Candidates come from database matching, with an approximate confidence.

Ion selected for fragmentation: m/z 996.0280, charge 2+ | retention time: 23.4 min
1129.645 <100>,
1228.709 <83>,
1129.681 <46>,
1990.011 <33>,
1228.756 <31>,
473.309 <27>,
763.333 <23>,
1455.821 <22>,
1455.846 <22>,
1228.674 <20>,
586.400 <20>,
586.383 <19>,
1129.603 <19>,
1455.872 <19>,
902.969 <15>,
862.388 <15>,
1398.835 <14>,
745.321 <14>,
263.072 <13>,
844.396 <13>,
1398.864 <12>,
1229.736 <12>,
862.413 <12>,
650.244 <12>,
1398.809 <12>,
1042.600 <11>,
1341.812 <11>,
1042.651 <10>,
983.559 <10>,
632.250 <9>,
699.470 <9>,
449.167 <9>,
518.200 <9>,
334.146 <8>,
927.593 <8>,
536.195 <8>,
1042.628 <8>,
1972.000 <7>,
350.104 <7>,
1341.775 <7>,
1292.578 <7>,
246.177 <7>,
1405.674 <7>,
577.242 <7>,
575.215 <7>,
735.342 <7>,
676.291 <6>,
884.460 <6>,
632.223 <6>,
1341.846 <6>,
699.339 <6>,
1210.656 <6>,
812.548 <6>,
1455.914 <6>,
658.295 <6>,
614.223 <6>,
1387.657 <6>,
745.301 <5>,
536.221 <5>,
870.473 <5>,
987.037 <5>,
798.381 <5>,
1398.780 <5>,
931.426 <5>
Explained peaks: 246.177 -> y2, 473.309 -> y4, 586.400 -> y5, 699.470 -> y6, 812.548 -> y7, 927.593 -> y8, 1042.628 -> y9, 1129.645 -> y10, 1228.709 -> y11, 1341.812 -> y12, 1398.809 -> y13, 1455.846 -> y14, 902.969 -> y17++, 334.146 -> b3, 449.167 -> b4, 536.195 -> b5, 650.244 -> b7, 763.333 -> b8, 862.388 -> b9, 1292.578 -> b13, 1405.674 -> b14, 518.200 -> b5-H2O, 575.215 -> b6-H2O, 632.223 -> b7-H2O, 745.321 -> b8-H2O, 844.396 -> b9-H2O, 931.426 -> b10-H2O, 1387.657 -> b14-H2O, 350.104 -> internal M(ox)DS
Ranked matches:
1) SVM(ox)DSGGLVSDDLIINLVK (99%)
Chemical formula: C85H147N21O31S | Precursor mass error: +6.1 ppm | Bonds covered: 15 of 18 | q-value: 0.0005 | Observed mass: 1990.041 Da | Residues the ladder does not order: S1-V2, N16-L17, V18-K19

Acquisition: Proteolysis: trypsin. Spectra were acquired on Q Exactive HF.